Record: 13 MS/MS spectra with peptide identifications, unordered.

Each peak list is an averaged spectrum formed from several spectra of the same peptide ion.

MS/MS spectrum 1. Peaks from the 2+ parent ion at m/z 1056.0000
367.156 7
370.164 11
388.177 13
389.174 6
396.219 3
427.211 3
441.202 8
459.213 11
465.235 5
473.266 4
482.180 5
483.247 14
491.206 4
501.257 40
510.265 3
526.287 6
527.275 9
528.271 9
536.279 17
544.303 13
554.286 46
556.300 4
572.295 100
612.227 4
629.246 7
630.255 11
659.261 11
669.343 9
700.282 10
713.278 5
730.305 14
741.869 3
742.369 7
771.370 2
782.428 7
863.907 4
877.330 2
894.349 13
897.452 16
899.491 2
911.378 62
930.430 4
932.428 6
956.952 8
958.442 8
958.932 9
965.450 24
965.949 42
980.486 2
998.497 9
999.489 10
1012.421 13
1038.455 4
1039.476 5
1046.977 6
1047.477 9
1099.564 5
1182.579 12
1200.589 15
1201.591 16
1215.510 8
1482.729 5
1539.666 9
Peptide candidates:
1. AGSTALAPLDTTTPNAFDNAY: firm
Modified residues: none
Calculated monoisotopic mass: 2109.9855 Da
Intensity explained: 67%
Bonds covered: 13 of 20
Source protein: Peroxidase 66 (PER66, A5H454)
Ion assignments:
- 367.156: y3
- 482.180: y4
- 629.246: y5
- 700.282: y6
- 911.378: y8
- 1012.421: y9
- 1539.666: y14
- 388.177: b5
- 501.257: b6
- 572.295: b7
- 669.343: b8
- 782.428: b9
- 897.452: b10
- 998.497: b11
- 1200.589: b13
- 1482.729: b16
- 612.227: y5-NH3
- 894.349: y8-NH3
- 370.164: b5-H2O
- 483.247: b6-H2O
- 554.286: b7-H2O
- 980.486: b11-H2O
- 1182.579: b13-H2O
- 473.266: a6
- 544.303: a7
- 1046.977: parent-H2O²⁺
- 1047.477: parent-NH3²⁺
- 427.211: int(PLDT)
- 659.261: int(PNAFDN)
- 389.174: b5 iso1
- 999.489: b11 iso1
- 1201.591: b13 iso1

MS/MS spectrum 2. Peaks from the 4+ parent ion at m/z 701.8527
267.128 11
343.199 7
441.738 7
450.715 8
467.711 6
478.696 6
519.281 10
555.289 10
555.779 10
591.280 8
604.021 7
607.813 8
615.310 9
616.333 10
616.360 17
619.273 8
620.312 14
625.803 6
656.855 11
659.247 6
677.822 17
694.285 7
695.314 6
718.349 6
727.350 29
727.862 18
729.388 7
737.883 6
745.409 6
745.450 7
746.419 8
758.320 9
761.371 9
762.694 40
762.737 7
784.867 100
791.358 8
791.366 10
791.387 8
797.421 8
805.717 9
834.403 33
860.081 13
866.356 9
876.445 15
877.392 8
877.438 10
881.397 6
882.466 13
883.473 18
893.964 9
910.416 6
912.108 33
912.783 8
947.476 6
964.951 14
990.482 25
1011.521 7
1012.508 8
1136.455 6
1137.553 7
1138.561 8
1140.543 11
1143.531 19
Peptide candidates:
1. AGVYKPPYGGFVDVDVEEHETINLR: firm
Modified residues: none
Calculated monoisotopic mass: 2803.3817 Da
Intensity explained: 57%
Bonds covered: 14 of 24
Ion assignments:
- 616.360: y5
- 745.409: y6
- 882.466: y7
- 441.738: y7²⁺
- 1011.521: y8
- 1140.543: y9
- 620.312: y10²⁺
- 677.822: y11²⁺
- 727.350: y12²⁺
- 784.867: y13²⁺
- 834.403: y14²⁺
- 964.951: y17²⁺
- 1143.531: y20²⁺
- 762.694: y20³⁺
- 519.281: b5
- 616.333: b6
- 876.445: b8
- 990.482: b10
- 1137.553: b11
- 718.349: y12-H2O²⁺
- 619.273: int(PPYGGF)
- 727.862: y12²⁺ iso1
- 877.438: b8 iso1
- 1012.508: y8 iso1
- 1138.561: b11 iso1

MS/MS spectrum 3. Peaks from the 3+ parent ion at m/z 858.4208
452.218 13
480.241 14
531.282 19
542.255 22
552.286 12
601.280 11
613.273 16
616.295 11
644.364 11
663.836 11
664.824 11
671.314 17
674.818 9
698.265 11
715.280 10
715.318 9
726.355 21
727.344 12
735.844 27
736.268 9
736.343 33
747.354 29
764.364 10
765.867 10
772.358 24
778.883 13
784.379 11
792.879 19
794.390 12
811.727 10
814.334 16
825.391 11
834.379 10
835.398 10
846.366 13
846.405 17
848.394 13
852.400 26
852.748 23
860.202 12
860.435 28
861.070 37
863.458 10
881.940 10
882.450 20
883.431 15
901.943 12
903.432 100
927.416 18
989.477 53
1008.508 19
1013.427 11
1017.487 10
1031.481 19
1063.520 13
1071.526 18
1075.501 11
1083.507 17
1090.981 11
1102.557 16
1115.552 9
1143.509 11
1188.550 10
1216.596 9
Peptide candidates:
1. AASN[+0.9840]SGAGRPFPDLEIESELNELR: good
Modified residues: deamidation on N4
Calculated monoisotopic mass: 2572.2405 Da
Intensity explained: 30%
Bonds covered: 10 of 23
Ion assignments:
- 531.282: y4
- 644.364: y5
- 860.435: y7
- 989.477: y8
- 1102.557: y9
- 616.295: y10²⁺
- 778.883: y13²⁺
- 852.400: y14²⁺
- 1071.526: y19²⁺
- 736.343: b15²⁺
- 792.879: b16²⁺
- 1143.509: b22²⁺
- 663.836: y11-H2O²⁺
- 727.344: b15-H2O²⁺
- 784.379: b16-NH3²⁺
- 848.394: b17-H2O²⁺
- 852.748: parent-NH3³⁺

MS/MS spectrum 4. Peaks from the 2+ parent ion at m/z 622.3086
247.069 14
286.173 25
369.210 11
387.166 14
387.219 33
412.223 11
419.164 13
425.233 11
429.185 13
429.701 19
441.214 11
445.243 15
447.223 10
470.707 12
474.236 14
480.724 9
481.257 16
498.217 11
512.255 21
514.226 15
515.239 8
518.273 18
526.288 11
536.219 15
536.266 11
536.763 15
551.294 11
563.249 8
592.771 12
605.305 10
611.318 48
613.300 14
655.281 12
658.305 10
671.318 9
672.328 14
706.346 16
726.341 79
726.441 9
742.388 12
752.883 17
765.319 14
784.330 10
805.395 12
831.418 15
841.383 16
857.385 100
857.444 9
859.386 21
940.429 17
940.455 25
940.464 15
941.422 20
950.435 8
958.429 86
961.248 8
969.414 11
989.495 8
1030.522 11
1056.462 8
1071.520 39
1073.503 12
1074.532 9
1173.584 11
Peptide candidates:
1. ATLTMDVAHER: firm
Modified residues: none
Calculated monoisotopic mass: 1242.6027 Da
Intensity explained: 53%
Bonds covered: 8 of 10
Ion assignments:
- 441.214: y3
- 512.255: y4
- 611.318: y5
- 726.341: y6
- 857.385: y7
- 429.185: y7²⁺
- 958.429: y8
- 1071.520: y9
- 536.266: y9²⁺
- 286.173: b3
- 387.219: b4
- 518.273: b5
- 940.455: b9
- 940.429: y8-H2O
- 941.422: y8-NH3
- 470.707: y8-H2O²⁺
- 369.210: b4-H2O
- 613.300: parent-H2O²⁺
- 247.069: int(MD)
- 447.223: int(TLTM)

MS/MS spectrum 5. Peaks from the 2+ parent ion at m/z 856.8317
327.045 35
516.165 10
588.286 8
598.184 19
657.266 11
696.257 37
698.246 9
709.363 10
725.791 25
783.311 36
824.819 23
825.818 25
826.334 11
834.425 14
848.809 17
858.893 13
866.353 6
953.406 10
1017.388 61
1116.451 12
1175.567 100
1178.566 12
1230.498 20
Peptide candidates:
1. DM[+15.9949]GYNVSM[+15.9949]M[+15.9949]ADSTSR: good
Modified residues: oxidation on M2, oxidation on M8 and oxidation on M9
Calculated monoisotopic mass: 1711.6488 Da
Intensity explained: 35%
Bonds covered: 4 of 14
Source protein: V-type proton ATPase catalytic subunit A (P49087)
Ion assignments:
- 1017.388: y9
- 1116.451: y10
- 1230.498: y11
- 725.791: y13²⁺
- 696.257: b6
- 866.353: y8-CH4SO
- 824.819: parent-CH4SO²⁺

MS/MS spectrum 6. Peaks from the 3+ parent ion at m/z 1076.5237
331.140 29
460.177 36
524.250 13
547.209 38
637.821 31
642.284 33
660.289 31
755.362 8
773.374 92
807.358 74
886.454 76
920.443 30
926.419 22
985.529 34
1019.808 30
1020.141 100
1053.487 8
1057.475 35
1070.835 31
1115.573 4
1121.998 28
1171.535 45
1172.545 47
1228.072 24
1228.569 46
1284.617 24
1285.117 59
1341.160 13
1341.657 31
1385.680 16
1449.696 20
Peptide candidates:
1. AVC[+57.0215]ESLLIVEYVDEAFDGPSILPADPHDR: good
Modified residues: carbamidomethylation on C3
Calculated monoisotopic mass: 3226.5492 Da
Intensity explained: 91%
Bonds covered: 14 of 28
Ion assignments:
- 524.250: y4
- 807.358: y7
- 920.443: y8
- 637.821: y12²⁺
- 926.419: y17²⁺
- 1057.475: y19²⁺
- 1121.998: y20²⁺
- 1171.535: y21²⁺
- 1228.072: y22²⁺
- 1284.617: y23²⁺
- 1341.160: y24²⁺
- 1019.808: y27³⁺
- 331.140: b3
- 460.177: b4
- 547.209: b5
- 660.289: b6
- 773.374: b7
- 886.454: b8
- 985.529: b9
- 642.284: b6-H2O
- 755.362: b7-H2O
- 1070.835: parent-NH3³⁺
- 1020.141: y27³⁺ iso1
- 1228.569: y22²⁺ iso1
- 1285.117: y23²⁺ iso1
- 1341.657: y24²⁺ iso1

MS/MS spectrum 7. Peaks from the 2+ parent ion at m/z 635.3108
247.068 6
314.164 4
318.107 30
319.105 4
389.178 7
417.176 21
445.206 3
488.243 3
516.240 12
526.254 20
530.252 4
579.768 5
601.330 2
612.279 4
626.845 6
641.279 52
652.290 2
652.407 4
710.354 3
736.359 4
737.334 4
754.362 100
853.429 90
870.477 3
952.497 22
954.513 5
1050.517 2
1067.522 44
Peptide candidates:
1. AMDVVLDSYTR: firm
Modified residues: none
Calculated monoisotopic mass: 1268.6071 Da
Intensity explained: 91%
Bonds covered: 6 of 10
Ion assignments:
- 526.254: y4
- 641.279: y5
- 754.362: y6
- 853.429: y7
- 952.497: y8
- 1067.522: y9
- 318.107: b3
- 417.176: b4
- 516.240: b5
- 736.359: y6-H2O
- 737.334: y6-NH3
- 389.178: a4
- 488.243: a5
- 247.068: int(MD)
- 314.164: int(DVV)
- 445.206: int(MDVV)
- 319.105: b3 iso1

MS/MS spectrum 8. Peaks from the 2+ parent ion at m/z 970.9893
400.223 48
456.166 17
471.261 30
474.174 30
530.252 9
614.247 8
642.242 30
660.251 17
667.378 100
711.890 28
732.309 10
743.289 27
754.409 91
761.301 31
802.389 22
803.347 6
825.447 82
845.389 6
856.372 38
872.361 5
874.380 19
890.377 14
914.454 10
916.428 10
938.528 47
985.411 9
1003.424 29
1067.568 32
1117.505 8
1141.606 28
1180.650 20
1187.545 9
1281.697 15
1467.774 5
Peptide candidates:
1. [+42.0106]-ASAN[+0.9840]SWTLEIASPVAPQR: firm
Modified residues: acetylation on the N-terminus and deamidation on N4
Calculated monoisotopic mass: 1939.9640 Da
Intensity explained: 84%
Bonds covered: 11 of 17
Ion assignments:
- 400.223: y3
- 471.261: y4
- 667.378: y6
- 754.409: y7
- 825.447: y8
- 938.528: y9
- 1067.568: y10
- 1180.650: y11
- 1281.697: y12
- 1467.774: y13
- 914.454: y17²⁺
- 474.174: b5
- 660.251: b6
- 761.301: b7
- 874.380: b8
- 1003.424: b9
- 1187.545: b11
- 456.166: b5-H2O
- 642.242: b6-H2O
- 743.289: b7-H2O
- 856.372: b8-H2O
- 985.411: b9-H2O
- 530.252: int(WTLE)

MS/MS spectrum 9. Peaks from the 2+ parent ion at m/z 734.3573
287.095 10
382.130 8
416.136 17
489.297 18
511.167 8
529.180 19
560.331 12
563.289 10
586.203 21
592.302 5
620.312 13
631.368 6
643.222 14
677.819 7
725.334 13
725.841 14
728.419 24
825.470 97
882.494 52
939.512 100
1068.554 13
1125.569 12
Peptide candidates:
1. [+42.0106]-ADGGGEGGPPAASAALK: firm
Modified residues: acetylation on the N-terminus
Calculated monoisotopic mass: 1466.7001 Da
Intensity explained: 96%
Bonds covered: 11 of 16
Ion assignments:
- 489.297: y5
- 560.331: y6
- 631.368: y7
- 728.419: y8
- 825.470: y9
- 882.494: y10
- 939.512: y11
- 1068.554: y12
- 1125.569: y13
- 563.289: y13²⁺
- 620.312: y15²⁺
- 677.819: y16²⁺
- 529.180: b6
- 586.203: b7
- 643.222: b8
- 382.130: b5-H2O
- 511.167: b6-H2O
- 725.334: parent-H2O²⁺
- 725.841: parent-NH3²⁺
- 287.095: int(DGGG)

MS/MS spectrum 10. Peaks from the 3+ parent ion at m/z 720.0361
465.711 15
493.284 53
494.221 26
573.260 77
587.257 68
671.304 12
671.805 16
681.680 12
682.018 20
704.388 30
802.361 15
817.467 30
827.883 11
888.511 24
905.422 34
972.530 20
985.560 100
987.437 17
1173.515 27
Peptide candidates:
1. DPMHIHAQGWPAIAEIIMK: good
Modified residues: none
Calculated monoisotopic mass: 2157.0863 Da
Intensity explained: 78%
Bonds covered: 9 of 18
Ion assignments:
- 704.388: y6
- 817.467: y7
- 888.511: y8
- 985.560: y9
- 493.284: y9²⁺
- 681.680: y18³⁺
- 802.361: b7
- 465.711: b8²⁺
- 987.437: b9
- 494.221: b9²⁺
- 1173.515: b10
- 587.257: b10²⁺
- 671.304: b12²⁺
- 827.883: b15²⁺
- 671.805: b12²⁺ iso1
- 682.018: y18³⁺ iso1

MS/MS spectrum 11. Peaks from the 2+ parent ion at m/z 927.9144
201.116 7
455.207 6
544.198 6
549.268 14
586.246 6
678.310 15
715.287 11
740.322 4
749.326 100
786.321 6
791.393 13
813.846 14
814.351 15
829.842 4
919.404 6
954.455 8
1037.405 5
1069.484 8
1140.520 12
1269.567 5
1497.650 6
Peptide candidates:
1. DLEPMEADYLESTWR: firm
Modified residues: none
Calculated monoisotopic mass: 1853.8142 Da
Intensity explained: 92%
Bonds covered: 10 of 14
Ion assignments:
- 549.268: y4
- 678.310: y5
- 791.393: y6
- 954.455: y7
- 1069.484: y8
- 1140.520: y9
- 1269.567: y10
- 1497.650: y12
- 749.326: y12²⁺
- 813.846: y13²⁺
- 455.207: b4
- 586.246: b5
- 715.287: b6
- 786.321: b7
- 740.322: y12-H2O²⁺
- 544.198: int(PMEAD)
- 814.351: y13²⁺ iso1

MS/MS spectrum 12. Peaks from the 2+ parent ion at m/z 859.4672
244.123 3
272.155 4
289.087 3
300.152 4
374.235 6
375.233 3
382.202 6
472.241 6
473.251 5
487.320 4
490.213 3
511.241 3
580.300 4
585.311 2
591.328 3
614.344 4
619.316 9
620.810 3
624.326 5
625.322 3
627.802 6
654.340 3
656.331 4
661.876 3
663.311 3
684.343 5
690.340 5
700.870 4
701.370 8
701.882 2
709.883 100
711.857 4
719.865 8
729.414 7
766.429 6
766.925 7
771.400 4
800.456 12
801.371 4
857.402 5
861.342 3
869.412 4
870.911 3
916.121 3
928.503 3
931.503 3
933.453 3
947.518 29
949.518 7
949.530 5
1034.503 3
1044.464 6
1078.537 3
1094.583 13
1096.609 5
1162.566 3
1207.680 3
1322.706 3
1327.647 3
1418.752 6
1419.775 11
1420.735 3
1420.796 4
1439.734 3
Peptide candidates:
1. DAIPNLFFANQIINK: firm
Modified residues: none
Calculated monoisotopic mass: 1716.9199 Da
Intensity explained: 62%
Bonds covered: 9 of 14
Ion assignments:
- 374.235: y3
- 487.320: y4
- 729.414: y6
- 800.456: y7
- 947.518: y8
- 1094.583: y9
- 1207.680: y10
- 1418.752: y12
- 709.883: y12²⁺
- 766.429: y13²⁺
- 300.152: b3
- 511.241: b5
- 624.326: b6
- 771.400: b7
- 244.123: y2-NH3
- 701.370: y12-NH3²⁺
- 1327.647: b12-NH3
- 1439.734: b13-H2O
- 272.155: a3
- 619.316: int(PNLFF)
- 625.322: b6 iso1
- 701.882: y12-NH3²⁺ iso1
- 766.925: y13²⁺ iso1
- 1419.775: y12 iso1
- 1420.796: y12 iso2

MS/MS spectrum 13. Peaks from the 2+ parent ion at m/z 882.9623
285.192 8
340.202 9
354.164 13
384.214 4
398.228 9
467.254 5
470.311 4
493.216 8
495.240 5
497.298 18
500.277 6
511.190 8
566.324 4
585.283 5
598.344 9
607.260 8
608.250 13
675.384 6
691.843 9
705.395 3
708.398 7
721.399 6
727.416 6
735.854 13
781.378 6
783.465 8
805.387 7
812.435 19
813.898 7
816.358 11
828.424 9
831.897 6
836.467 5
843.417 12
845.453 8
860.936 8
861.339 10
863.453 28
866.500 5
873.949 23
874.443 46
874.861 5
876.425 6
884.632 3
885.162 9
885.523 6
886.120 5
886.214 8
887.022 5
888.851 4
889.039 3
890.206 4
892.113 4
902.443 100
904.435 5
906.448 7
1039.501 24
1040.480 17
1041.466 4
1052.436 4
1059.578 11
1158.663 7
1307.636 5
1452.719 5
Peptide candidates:
1. AAAVALTQHPVVNASC[+57.0215]R: firm
Modified residues: carbamidomethylation on C16
Calculated monoisotopic mass: 1763.9101 Da
Intensity explained: 48%
Bonds covered: 10 of 16
Ion assignments:
- 493.216: y4
- 607.260: y5
- 805.387: y7
- 902.443: y8
- 1039.501: y9
- 1452.719: y13
- 384.214: b5
- 497.298: b6
- 598.344: b7
- 863.453: b9
- 1059.578: b11
- 1158.663: b12
- 708.398: b8-H2O
- 845.453: b9-H2O
- 873.949: parent-H2O²⁺
- 874.443: parent-NH3²⁺

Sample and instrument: The sample was prepared from Zea mays. Fragmentation method: CID.